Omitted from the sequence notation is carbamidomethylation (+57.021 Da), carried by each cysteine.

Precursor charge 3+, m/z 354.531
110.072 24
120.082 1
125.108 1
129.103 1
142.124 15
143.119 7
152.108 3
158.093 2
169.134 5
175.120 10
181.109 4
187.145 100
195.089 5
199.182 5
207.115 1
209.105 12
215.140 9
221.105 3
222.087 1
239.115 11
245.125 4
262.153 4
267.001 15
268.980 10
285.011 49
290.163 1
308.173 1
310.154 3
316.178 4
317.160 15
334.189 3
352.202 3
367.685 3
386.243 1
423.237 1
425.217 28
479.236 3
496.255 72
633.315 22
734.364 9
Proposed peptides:
1. TILTHAYSR: almost certain
Calculated mass: 1060.5665 Da | Bond coverage: 7 of 8 | Measured neutral mass: 1060.571 Da
Fragment annotation: 110.07 = Imm-H | 158.09 = y1-NH3 | 175.12 = y1 | 181.11 = internal-HA-CO | 187.15 = a2 | 209.11 = internal-HA | 215.14 = b2 | 221.11 = internal-TH-H2O | 239.12 = internal-TH | 245.13 = y2-NH3 | 262.15 = y2 | 310.15 = internal-THA | 317.16 = y5 2+ | 334.19 = internal-LTH-H2O | 352.20 = internal-LTH | 367.69 = y6 2+ | 423.24 = internal-LTHA | 425.22 = y3 | 496.26 = y4 | 633.32 = y5 | 734.36 = y6

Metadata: The sample was sourced from Homo sapiens. The peptide ions were fragmented by HCD.